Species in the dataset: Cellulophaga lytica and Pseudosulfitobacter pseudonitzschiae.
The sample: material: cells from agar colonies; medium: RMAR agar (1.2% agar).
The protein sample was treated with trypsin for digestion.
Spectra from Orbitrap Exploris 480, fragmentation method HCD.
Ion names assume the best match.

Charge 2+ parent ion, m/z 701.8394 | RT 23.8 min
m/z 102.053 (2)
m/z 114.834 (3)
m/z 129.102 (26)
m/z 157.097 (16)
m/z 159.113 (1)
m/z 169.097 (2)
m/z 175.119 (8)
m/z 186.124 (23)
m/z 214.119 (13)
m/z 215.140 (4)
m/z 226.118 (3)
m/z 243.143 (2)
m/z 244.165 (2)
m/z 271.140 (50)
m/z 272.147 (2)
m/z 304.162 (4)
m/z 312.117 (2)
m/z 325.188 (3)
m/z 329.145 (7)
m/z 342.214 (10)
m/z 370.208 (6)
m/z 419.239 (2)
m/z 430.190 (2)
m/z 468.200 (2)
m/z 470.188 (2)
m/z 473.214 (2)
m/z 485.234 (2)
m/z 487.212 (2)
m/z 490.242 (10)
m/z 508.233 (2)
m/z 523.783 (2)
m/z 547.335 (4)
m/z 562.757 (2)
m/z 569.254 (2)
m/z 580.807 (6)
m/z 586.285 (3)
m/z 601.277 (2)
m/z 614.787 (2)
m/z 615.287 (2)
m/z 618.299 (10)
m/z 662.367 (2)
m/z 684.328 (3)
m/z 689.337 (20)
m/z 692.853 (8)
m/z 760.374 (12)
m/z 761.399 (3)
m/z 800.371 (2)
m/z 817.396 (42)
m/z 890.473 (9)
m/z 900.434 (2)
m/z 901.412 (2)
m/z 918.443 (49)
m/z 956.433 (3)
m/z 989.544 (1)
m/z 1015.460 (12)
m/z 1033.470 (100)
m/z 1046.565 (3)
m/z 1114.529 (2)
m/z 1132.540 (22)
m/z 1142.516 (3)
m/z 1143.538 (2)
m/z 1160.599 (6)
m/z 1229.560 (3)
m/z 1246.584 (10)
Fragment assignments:
y1 +R: 175.119
y2 +E: 304.162
y3 +W: 490.242
y4 +Q: 618.299
y5 +A: 689.337
y6 +A: 760.374
y7 +G: 817.396
y8 +T: 918.443
y9 +D: 1033.470
y10 +V: 1132.540
y11 +N: 1246.584
b2 +GV: 157.097
b3 +N: 271.140
b4 +V: 370.208
b5 +D: 485.234
b6 +T: 586.285
y3-NH3: 473.214
y4-NH3: 601.277
y7-NH3: 800.371
y8-H2O: 900.434
y8-NH3: 901.412
y9-H2O: 1015.460
y9-H2O^2: 508.233
y10-H2O: 1114.529
y11-NH3: 1229.560
y11-H2O^2: 614.787
y11-NH3^2: 615.287
b6-NH3: 569.254
a2: 129.102
a3: 243.143
a4: 342.214
int. VN-CO: 186.124
int. VN: 214.119
int. NVD: 329.145
Proposed peptide: GVNVDTGAAQWER
Reliability: 0.99
Also possible: none close
Mods: none
Mass error: +0.4 ppm
Matched intensity: 84%
Bond coverage: 11 of 12
Protein: TonB-dependent receptor plug (Celly_0667, F0RBA0)
Location: 859-871
Species: Cellulophaga lytica
Neutral mass: 1401.664 Da
Order taken from the database: G1-V2